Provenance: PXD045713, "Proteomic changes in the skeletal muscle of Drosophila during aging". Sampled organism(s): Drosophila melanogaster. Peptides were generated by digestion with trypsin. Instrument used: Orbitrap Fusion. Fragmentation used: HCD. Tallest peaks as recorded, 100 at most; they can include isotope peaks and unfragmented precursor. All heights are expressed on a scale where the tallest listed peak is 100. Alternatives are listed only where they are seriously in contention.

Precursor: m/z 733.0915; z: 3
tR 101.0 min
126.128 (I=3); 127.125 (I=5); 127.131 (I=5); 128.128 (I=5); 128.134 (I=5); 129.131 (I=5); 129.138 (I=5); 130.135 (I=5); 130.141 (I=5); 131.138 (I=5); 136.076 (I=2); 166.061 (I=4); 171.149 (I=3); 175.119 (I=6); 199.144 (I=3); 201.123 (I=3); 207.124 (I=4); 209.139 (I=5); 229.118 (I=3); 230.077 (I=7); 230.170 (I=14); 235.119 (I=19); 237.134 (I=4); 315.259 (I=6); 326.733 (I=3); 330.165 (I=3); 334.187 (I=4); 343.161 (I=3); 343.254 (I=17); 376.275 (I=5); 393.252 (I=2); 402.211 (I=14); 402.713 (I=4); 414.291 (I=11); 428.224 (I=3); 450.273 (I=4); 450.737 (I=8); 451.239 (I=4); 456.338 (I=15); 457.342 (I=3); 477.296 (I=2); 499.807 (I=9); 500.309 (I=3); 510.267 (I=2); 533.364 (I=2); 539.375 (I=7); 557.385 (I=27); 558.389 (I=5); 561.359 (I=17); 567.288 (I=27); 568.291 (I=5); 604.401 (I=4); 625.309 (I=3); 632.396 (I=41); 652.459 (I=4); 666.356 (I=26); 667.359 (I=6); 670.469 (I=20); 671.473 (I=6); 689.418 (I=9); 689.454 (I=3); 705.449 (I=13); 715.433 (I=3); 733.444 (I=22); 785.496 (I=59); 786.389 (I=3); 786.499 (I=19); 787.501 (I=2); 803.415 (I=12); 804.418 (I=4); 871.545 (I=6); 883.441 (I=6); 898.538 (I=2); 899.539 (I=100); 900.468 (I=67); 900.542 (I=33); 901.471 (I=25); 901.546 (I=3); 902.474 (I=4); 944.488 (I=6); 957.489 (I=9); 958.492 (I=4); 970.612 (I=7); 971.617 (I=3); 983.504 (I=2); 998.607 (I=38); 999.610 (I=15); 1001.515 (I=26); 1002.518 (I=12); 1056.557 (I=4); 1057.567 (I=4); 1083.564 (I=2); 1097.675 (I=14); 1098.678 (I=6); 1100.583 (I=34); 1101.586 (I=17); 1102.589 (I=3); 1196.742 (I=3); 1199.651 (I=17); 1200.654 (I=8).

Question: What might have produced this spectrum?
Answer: [TMT6plex]-LLTLDNVVVTPHVGYATR
Probability: 0.99
Lower-ranked matches: -

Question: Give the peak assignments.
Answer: 126.13 (reporter ion), 127.13 (reporter ion), 127.13 (reporter ion), 128.13 (reporter ion), 128.13 (reporter ion), 129.13 (reporter ion), 129.14 (reporter ion), 130.14 (reporter ion), 130.14 (reporter ion), 131.14 (reporter ion), 136.08 (Imm-Y), 171.15 (int(VV-CO)), 175.12 (y1), 199.14 (int(VV)), 201.12 (int(VT)), 207.12 (int(PH-CO)), 209.14 (int(HV-CO)), 229.12 (int(LD)), 230.08 (int(DN)), 230.17 (tag ion), 235.12 (int(PH)), 237.13 (int(HV)), 315.26 (a1), 330.17 (int(TLD)), 334.19 (int(PHV)), 343.16 (int(LDN)), 343.25 (b1), 402.21 (y7++), 402.71 (y7++ isotope), 450.74 (y8++), 451.24 (y8++ isotope), 456.34 (b2), 457.34 (b2 isotope), 510.27 (y4), 539.38 (b3-H2O), 557.39 (b3), 558.39 (b3 isotope), 567.29 (y5), 568.29 (y5 isotope), 625.31 (int(PHVGYA)), 652.46 (b4-H2O), 666.36 (y6), 667.36 (y6 isotope), 670.47 (b4), 671.47 (b4 isotope), 785.50 (b5), 786.39 (y7-NH3), 786.50 (b5 isotope), 787.50 (b5 2nd isotope), 803.42 (y7), 804.42 (y7 isotope), 871.55 (a6), 883.44 (y8-NH3), 899.54 (b6), 900.47 (y8), 900.54 (b6 isotope), 901.47 (y8 isotope), 901.55 (b6 2nd isotope), 902.47 (y8 2nd isotope), 970.61 (a7), 971.62 (a7 isotope), 983.50 (y9-H2O), 998.61 (b7), 999.61 (b7 isotope), 1001.52 (y9), 1002.52 (y9 isotope), 1083.56 (y10-NH3), 1097.68 (b8), 1098.68 (b8 isotope), 1100.58 (y10), 1101.59 (y10 isotope), 1102.59 (y10 2nd isotope), 1196.74 (b9), 1199.65 (y11), 1200.65 (y11 isotope)

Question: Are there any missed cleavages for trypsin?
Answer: Zero missed sites.

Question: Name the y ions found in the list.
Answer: y1, y4, y5, y6, y7, y8, y9, y10 and y11.